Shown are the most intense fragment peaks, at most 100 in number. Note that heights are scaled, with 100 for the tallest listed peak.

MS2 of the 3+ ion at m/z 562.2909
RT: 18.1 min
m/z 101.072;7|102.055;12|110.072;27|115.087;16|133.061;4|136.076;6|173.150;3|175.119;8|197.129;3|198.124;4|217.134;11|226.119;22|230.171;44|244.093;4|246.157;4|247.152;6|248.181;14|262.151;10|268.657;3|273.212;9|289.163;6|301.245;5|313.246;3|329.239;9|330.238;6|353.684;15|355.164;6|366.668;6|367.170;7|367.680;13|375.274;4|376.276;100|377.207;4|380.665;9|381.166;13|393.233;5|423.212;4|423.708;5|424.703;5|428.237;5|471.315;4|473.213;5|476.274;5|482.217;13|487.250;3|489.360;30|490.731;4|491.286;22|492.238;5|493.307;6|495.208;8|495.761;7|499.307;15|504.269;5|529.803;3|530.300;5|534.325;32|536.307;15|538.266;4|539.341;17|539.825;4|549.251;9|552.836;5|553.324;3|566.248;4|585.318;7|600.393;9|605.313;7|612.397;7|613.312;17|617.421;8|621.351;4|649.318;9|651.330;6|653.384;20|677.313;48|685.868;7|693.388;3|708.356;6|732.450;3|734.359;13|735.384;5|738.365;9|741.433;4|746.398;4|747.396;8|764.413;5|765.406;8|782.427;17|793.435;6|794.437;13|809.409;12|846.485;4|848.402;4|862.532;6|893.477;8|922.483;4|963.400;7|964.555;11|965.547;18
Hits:
1. [+229.1629]-VM[+15.9949]EENNIVHQAR [90%]
PTMs: a TMT 6/10/11-plex tag on the N-terminus and oxidation on M2
Calculated monoisotopic mass: 1683.8565 Da
Bonds covered: 7 of 11
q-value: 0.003
Protein's organism: Rattus norvegicus
Order not shown by the fragments: N6-Q10
Identified fragments: {"intact tag": 230.171, "imm H": 110.072, "b4+": 734.359, "imm E": 102.055, "b1+": 329.239, "y1+": 175.119, "imm Q": 101.072, "b3+": 605.313, "a1+": 301.245, "b2+": 476.274, "b5+": 848.402, "y2+": 246.157}

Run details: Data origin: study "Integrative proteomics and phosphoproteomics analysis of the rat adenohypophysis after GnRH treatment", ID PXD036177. The origin of the sample is Rattus norvegicus. Experimental condition: material: adenohypophysis; multiplexed conditions: negative control and GnRH (gonadorelin) treated. Protease used: trypsin. Fragmentation: HCD; instrument: Q Exactive HF.